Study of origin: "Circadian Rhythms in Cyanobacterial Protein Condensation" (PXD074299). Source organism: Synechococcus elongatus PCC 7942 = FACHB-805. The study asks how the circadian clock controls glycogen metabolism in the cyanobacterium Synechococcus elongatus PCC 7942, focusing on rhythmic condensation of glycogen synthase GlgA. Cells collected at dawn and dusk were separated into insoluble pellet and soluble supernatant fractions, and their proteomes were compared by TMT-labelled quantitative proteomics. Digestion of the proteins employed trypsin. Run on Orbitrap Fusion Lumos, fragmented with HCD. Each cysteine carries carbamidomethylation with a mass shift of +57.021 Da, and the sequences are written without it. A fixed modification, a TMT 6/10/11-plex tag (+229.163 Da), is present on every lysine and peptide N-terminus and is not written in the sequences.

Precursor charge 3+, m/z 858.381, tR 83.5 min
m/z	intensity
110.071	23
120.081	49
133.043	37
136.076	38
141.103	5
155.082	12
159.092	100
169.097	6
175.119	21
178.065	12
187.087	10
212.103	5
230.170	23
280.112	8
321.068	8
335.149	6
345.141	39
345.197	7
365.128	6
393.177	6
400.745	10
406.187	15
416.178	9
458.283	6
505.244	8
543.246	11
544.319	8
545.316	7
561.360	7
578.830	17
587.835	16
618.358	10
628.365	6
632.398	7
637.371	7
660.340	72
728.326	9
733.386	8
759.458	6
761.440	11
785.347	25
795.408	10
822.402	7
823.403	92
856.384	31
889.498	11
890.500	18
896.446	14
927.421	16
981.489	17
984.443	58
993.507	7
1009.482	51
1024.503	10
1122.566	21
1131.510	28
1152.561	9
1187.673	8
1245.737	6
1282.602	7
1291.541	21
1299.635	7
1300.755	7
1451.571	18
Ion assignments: {"110.071": "H immonium", "120.081": "F immonium", "133.043": "C(cam) immonium", "136.076": "Y immonium", "159.092": "W immonium", "175.119": "y1", "230.170": "tag ion", "321.068": "int(CC)", "335.149": "y2", "345.197": "b1", "365.128": "int(CFG)", "393.177": "y7^2", "406.187": "y3", "458.283": "b2", "543.246": "y4", "545.316": "b3", "660.340": "b4", "728.326": "y6", "785.347": "y7", "795.408": "a5", "823.403": "b5", "856.384": "y8", "927.421": "y9", "981.489": "a6", "984.443": "y10", "1009.482": "b6", "1122.566": "b7", "1131.510": "y11", "1282.602": "b8", "1291.541": "y12", "1451.571": "y13"}
Candidate: DLSDYWLCCFGAAGGQHACR (prob. 99%)
Modified residues: only the fixed ones; Formula: C107[13C]4H162N31[15N]O33S3; Monoisotopic mass: 2572.1249 Da; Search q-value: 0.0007; Observed mass: 2572.121 Da
Probably mixed in: RVSIDSVTSVFQQYDASSVVR [z=3] - y6 618.358, y7 733.386, y8 896.446, y9 1024.503, y10 1152.561, y11 1299.635